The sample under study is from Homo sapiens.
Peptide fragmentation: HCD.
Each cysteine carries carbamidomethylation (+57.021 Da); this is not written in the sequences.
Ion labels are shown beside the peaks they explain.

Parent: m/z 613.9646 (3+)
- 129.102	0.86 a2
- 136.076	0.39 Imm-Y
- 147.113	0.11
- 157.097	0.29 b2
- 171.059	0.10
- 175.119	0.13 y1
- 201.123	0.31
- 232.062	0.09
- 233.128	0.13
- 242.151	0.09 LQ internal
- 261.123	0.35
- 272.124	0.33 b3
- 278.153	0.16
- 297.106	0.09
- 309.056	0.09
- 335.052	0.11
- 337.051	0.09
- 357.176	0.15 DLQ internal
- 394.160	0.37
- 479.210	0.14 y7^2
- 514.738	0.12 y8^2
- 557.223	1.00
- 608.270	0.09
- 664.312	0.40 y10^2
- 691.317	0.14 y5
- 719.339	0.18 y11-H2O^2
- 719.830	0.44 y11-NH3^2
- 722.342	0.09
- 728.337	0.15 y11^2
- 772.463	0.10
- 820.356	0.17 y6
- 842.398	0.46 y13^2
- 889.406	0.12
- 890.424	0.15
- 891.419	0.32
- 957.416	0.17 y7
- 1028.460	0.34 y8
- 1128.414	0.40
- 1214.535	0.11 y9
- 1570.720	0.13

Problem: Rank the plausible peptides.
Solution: GVDLQLWAHEHSYER (confidence 99%)

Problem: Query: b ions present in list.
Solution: b2 and b3.